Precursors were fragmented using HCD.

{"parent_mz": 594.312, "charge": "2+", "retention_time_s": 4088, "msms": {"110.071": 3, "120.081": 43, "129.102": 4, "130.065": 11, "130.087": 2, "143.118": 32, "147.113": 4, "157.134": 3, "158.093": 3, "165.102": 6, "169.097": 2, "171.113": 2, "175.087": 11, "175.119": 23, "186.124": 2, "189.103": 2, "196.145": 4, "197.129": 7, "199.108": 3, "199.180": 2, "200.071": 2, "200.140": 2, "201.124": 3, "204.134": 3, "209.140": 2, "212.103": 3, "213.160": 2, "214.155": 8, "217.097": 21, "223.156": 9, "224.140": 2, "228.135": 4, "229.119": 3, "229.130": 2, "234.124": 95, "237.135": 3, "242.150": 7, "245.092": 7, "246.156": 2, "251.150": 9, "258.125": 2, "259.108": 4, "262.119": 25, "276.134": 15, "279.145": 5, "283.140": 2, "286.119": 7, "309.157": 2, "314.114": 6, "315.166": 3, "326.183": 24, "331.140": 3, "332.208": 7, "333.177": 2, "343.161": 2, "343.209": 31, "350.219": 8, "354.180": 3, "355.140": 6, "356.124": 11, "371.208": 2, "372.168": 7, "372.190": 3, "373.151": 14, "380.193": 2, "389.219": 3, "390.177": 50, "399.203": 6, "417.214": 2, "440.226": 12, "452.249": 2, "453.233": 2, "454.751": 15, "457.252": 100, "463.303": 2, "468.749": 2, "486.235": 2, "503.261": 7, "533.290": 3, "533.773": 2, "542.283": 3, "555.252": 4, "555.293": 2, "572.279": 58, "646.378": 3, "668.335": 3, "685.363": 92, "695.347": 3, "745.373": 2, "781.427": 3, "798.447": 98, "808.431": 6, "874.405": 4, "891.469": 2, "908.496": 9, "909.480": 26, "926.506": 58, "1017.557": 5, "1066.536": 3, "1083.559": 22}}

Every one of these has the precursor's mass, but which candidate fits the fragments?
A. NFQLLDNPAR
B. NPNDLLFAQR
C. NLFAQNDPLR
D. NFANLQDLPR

Answer: A

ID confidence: 0.99
Peak assignments:
m/z 120.081: imm F
m/z 158.093: y1-NH3
m/z 169.097: int PA
m/z 175.119: y1
m/z 201.124: int LD-CO
m/z 212.103: int NP
m/z 214.155: int QL-CO
m/z 229.119: int LD
m/z 229.130: y2-NH3
m/z 234.124: a2
m/z 242.150: int QL
m/z 245.092: b2-NH3
m/z 246.156: y2
m/z 262.119: b2
m/z 276.134: int FQ
m/z 283.140: int NPA
m/z 326.183: y3-NH3
m/z 343.161: int LDN
m/z 343.209: y3
m/z 372.168: b3-H2O
m/z 373.151: b3-NH3
m/z 389.219: int FQL
m/z 390.177: b3
m/z 440.226: y4-NH3
m/z 454.751: y8-H2O²⁺
m/z 457.252: y4
m/z 486.235: b4-NH3
m/z 503.261: b4
m/z 555.252: y5-NH3
m/z 572.279: y5
m/z 668.335: y6-NH3
m/z 685.363: y6
m/z 781.427: y7-NH3
m/z 798.447: y7
m/z 908.496: y8-H2O
m/z 909.480: y8-NH3
m/z 926.506: y8